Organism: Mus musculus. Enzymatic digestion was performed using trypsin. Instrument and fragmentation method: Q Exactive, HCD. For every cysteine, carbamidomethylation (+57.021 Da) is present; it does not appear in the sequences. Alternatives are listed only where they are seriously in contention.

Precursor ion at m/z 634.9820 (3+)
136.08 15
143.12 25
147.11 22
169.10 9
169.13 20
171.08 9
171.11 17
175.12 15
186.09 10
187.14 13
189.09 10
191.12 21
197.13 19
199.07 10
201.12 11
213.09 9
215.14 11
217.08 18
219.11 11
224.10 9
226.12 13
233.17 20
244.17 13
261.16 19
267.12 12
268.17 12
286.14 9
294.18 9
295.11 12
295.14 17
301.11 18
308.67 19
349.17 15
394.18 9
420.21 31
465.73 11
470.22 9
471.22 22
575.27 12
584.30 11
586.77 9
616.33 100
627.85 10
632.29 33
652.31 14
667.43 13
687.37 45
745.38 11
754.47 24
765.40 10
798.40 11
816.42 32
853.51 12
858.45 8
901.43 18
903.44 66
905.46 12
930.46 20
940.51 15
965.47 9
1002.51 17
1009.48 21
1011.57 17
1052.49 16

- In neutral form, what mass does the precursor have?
  Multiplying (m/z − 1.00728) by 3 gives a neutral mass of 1901.924 Da.

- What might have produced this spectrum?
  VADGQISTEVSEAPVASDK
Probability: 0.99
Could also be: none found

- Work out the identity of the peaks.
  y6 at 616.33; y9 at 903.44; y7 at 687.37; y8 at 816.42; y4 at 420.21; a2 at 143.12; y1 at 147.11; b5 at 471.22; int PV-CO at 169.13; int PV at 197.13; y6^2 at 308.67; int SE at 217.08; int DGQ at 301.11; b9 at 901.43; y10 at 1002.51; b2 at 171.11; y3 at 349.17; int APV at 268.17; b6 at 584.30; y8-H2O at 798.40; int IS at 201.12; int ST at 189.09; int GQ at 186.09; int SE-H2O at 199.07; int ST-H2O at 171.08; b3 at 286.14; int PVASD at 470.22; int AP at 169.10